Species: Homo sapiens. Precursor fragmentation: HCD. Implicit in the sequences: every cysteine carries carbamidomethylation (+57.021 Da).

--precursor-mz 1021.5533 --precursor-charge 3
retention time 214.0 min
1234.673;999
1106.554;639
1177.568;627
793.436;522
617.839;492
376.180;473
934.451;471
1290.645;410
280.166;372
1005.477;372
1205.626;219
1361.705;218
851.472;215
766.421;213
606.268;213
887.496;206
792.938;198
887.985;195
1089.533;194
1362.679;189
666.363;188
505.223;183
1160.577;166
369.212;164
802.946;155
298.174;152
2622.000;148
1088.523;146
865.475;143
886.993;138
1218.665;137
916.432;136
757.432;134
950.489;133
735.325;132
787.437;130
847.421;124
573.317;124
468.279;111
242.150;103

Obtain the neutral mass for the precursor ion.
(m/z − 1.00728) × 3 = 3061.638 Da.

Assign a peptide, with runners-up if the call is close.
#1 [Carbamyl]-LAKMQLHGIAQPVTAVALATASLQTEKDN, 0.99

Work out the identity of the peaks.
242.150  QL internal
280.166  PVT-H2O internal
298.174  PVT internal
369.212  PVTA internal
376.180  y3
468.279  PVTAV internal
505.223  y4
606.268  y5
617.839  b11 2+
666.363  b12 2+
757.432  b14-H2O 2+
766.421  b14 2+
792.938  b15-H2O 2+
793.436  b15-NH3 2+
847.421  y7
851.472  b16 2+
865.475  b7
886.993  b17 2+
887.496  b17 2+ isotope
916.432  y8-H2O
934.451  y8
1005.477  y9
1088.523  y10-H2O
1089.533  y10-H2O isotope
1106.554  y10
1177.568  y11
1234.673  b11
1290.645  y12
1361.705  y13